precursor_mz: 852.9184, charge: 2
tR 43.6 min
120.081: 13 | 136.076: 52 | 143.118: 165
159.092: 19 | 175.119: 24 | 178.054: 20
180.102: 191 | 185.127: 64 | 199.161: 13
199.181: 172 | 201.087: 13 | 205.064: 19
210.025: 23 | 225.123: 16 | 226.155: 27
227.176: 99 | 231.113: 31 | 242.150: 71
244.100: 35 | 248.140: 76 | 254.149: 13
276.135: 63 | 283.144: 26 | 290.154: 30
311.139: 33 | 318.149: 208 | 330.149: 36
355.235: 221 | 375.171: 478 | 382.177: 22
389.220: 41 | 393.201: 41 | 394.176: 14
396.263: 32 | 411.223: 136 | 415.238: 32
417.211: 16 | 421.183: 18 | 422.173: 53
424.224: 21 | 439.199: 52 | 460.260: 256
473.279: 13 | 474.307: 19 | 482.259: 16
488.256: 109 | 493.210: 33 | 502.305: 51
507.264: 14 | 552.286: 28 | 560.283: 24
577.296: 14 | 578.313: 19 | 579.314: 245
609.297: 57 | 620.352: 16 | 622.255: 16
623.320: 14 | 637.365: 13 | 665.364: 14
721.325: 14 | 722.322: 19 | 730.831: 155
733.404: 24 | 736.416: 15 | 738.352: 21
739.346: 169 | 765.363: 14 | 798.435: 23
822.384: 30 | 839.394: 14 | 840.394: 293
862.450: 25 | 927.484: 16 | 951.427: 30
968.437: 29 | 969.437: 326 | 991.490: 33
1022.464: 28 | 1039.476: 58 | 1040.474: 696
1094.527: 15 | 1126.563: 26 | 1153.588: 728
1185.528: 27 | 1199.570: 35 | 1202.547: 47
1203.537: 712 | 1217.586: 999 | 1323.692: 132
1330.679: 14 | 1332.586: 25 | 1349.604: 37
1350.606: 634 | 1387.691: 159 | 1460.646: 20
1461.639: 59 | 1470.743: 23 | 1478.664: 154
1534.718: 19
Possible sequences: {"LLQFYAETC[Carbamidomethyl]PAPER[Label:13C(6)15N(4)]": "99%"}
Modified residues: carbamidomethylation on C9 and a heavy SILAC label on R14 | Share of listed intensity explained: 51% | Bonds covered: 11 of 13 | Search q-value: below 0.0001 | Source protein: Unconventional myosin-Ic (MYO1C, O00159) | Location: 153-166 | Organism: Homo sapiens | Precursor neutral mass: 1703.822 Da | Order taken from the database: P12-E13
Peak assignments:
| m/z | ion |
|---|---|
| 1203.537 | y10 |
| 1040.474 | y9 |
| 1350.606 | y11 |
| 969.437 | y8 |
| 840.394 | y7 |
| 579.314 | y5 |
| 355.235 | b3 |
| 199.181 | a2 |
| 739.346 | y6 |
| 730.831 | y12-H2O^2 |
| 1478.664 | y12 |
| 411.223 | y3 |
| 227.176 | b2 |
| 248.140 | int. QF-CO |
| 242.150 | int. LQ |
| 185.127 | y1 |
| 276.135 | int. QF |
| 1461.639 | y12-NH3 |
| 136.076 | imm Y |
| 439.199 | int. QFY |
| 502.305 | b4 |
| 389.220 | int. LQF |
| 311.139 | int. FY |
| 951.427 | y8-H2O |
| 822.384 | y7-H2O |
| 552.286 | int. LQFY |
| 1022.464 | y9-H2O |
| 1185.528 | y10-H2O |
| 283.144 | int. FY-CO |
| 1332.586 | y11-H2O |
| 382.177 | int. FYA |
| 1460.646 | y12-H2O |
| 474.307 | a4 |
| 722.322 | y6-NH3 |
| 482.259 | y4 |
| 665.364 | b5 |
| 201.087 | int. AE |
| 120.081 | imm F |

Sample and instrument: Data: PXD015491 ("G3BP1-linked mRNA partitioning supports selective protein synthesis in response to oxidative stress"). Species of origin: Homo sapiens. The digest was prepared with trypsin. Spectra from Orbitrap Fusion Lumos, fragmentation method HCD.